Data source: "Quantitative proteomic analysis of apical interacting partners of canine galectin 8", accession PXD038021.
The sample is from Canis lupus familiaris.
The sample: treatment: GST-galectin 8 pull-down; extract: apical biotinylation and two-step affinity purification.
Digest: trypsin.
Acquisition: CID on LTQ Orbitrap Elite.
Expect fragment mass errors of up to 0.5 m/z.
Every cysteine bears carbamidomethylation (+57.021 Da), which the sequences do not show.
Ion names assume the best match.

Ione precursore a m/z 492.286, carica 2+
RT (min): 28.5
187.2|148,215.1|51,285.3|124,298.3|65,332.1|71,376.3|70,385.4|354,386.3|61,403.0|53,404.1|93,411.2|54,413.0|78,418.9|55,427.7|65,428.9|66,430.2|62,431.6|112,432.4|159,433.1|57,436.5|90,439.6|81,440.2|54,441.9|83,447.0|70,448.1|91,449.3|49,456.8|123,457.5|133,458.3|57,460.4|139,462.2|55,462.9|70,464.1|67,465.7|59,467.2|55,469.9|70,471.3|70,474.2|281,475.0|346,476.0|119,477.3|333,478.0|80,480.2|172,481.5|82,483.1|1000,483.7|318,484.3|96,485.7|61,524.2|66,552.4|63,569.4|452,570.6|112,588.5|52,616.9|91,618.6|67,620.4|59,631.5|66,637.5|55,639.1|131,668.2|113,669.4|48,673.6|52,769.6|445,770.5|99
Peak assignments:
y4	432.4
y5 +H	569.4
y5(2+)	285.3
y6 +V	668.2
y7 +T	769.6
y7(2+)	385.4
y8(2+) +L	441.9
b2 +TL	215.1
b3-H2O	298.3
a2	187.2
p-H2O(2+)	483.1
y5 13C	570.6
y6 13C	669.4
y7 13C	770.5
Proposed sequence: TLTVHGVTR, near certain, 99%
Modifications: none | Formula: C42H74N14O13 | Share of listed intensity explained: 40% | Backbone bonds with an ion: 5 of 8 | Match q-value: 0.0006 | Order taken from the database: G6-R9